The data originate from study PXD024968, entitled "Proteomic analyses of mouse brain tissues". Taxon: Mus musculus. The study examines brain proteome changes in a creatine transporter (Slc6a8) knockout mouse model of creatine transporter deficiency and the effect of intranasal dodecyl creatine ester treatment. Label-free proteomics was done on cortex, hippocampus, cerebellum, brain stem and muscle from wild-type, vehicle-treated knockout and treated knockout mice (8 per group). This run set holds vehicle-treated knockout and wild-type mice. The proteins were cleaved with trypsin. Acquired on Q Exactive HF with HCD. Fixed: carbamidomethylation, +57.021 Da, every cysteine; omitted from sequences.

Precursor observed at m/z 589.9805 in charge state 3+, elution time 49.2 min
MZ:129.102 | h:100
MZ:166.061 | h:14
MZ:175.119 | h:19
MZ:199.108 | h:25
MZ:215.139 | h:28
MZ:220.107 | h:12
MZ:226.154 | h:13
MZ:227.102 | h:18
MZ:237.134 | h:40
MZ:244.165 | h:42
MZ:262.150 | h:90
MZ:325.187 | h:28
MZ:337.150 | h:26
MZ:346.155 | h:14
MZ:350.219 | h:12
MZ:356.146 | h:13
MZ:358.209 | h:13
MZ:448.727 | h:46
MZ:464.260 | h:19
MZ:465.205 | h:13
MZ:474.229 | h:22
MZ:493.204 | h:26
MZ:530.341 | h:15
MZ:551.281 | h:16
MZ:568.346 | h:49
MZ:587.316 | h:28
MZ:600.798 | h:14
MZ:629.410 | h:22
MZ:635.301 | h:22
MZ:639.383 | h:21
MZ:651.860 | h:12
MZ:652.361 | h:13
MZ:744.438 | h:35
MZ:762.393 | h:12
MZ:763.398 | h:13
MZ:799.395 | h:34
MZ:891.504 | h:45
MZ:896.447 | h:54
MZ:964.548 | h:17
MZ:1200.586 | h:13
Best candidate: EIKLEMKPPDIPDSR
Confidence: near certain
Molecular formula: C77H130N20O25S | Monoisotopic mass: 1766.9237 Da | Precursor error: -2.3 ppm | Intensity explained: 33% | Cleavages seen: 7 of 14 | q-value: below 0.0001 | Protein match: Titin (Ttn, A2ASS6) | Organism: Mus musculus | Precursor neutral mass: 1766.920 Da | Order taken from the database: E1-I2, K3-K7, P9-D10, P12-D13
Matched peaks:
- 175.119: y1
- 262.150: y2
- 474.229: y4
- 587.316: y5
- 799.395: y7
- 896.447: y8
- 448.727: y8++
- 763.398: y13++
- 215.139: a2
- 635.301: internal PPDIPD
Likely also present: VHINPNSLFDVQVKR, 3+, precursor 589.33. Ions: b2 237.134, b3 350.219, b4 464.260, y4 530.341, y5 629.410, y6 744.438, b7 762.393, y7 891.504